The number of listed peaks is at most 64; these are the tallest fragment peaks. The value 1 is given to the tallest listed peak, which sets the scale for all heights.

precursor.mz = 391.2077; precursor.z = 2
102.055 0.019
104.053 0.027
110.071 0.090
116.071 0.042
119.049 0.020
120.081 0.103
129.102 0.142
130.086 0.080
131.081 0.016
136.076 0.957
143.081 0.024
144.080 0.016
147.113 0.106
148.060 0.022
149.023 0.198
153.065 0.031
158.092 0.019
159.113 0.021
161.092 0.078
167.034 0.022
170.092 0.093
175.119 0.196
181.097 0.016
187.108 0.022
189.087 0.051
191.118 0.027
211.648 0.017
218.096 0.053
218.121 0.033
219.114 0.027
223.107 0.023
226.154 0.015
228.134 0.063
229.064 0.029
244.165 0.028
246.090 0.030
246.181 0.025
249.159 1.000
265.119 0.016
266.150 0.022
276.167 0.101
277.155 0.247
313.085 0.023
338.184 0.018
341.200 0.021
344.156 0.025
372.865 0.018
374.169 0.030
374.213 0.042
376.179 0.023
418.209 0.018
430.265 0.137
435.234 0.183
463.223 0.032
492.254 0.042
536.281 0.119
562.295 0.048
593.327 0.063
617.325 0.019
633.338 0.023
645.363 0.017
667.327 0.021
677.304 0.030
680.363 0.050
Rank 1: TSYPSVK 0.99
Mods: none; Calculated monoisotopic mass: 780.4018 Da; Matched intensity: 33%; Bonds covered: 5 of 6; Taxon: Mus musculus
Marked peaks:
102.055 0.019 (?)
104.053 0.027 (?)
110.071 0.090 (?)
116.071 0.042 (?)
119.049 0.020 (?)
120.081 0.103 (?)
129.102 0.142 (y_1-H2O)
130.086 0.080 (y_1-NH3)
131.081 0.016 (?)
136.076 0.957 (imm. Y)
143.081 0.024 (?)
144.080 0.016 (?)
147.113 0.106 (y_1)
148.060 0.022 (?)
149.023 0.198 (?)
153.065 0.031 (?)
158.092 0.019 (?)
159.113 0.021 (?)
161.092 0.078 (a_2)
167.034 0.022 (?)
170.092 0.093 (?)
175.119 0.196 (?)
181.097 0.016 (?)
187.108 0.022 (?)
189.087 0.051 (b_2)
191.118 0.027 (?)
211.648 0.017 (?)
218.096 0.053 (?)
218.121 0.033 (?)
219.114 0.027 (?)
223.107 0.023 (?)
226.154 0.015 (?)
228.134 0.063 (?)
229.064 0.029 (?)
244.165 0.028 (?)
246.090 0.030 (?)
246.181 0.025 (y_2)
249.159 1.000 (?)
265.119 0.016 (?)
266.150 0.022 (?)
276.167 0.101 (?)
277.155 0.247 (?)
313.085 0.023 (?)
338.184 0.018 (?)
341.200 0.021 (?)
344.156 0.025 (?)
372.865 0.018 (?)
374.169 0.030 (?)
374.213 0.042 (?)
376.179 0.023 (?)
418.209 0.018 (?)
430.265 0.137 (y_4)
435.234 0.183 (?)
463.223 0.032 (?)
492.254 0.042 (?)
536.281 0.119 (?)
562.295 0.048 (?)
593.327 0.063 (y_5)
617.325 0.019 (?)
633.338 0.023 (?)
645.363 0.017 (?)
667.327 0.021 (?)
677.304 0.030 (?)
680.363 0.050 (y_6)

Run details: This sample is of Mus musculus origin. The sample: genotype: wild type; material: heart; extract: integral membrane fraction (carbonate-extracted); time: adult. Peptides were generated by digestion with trypsin.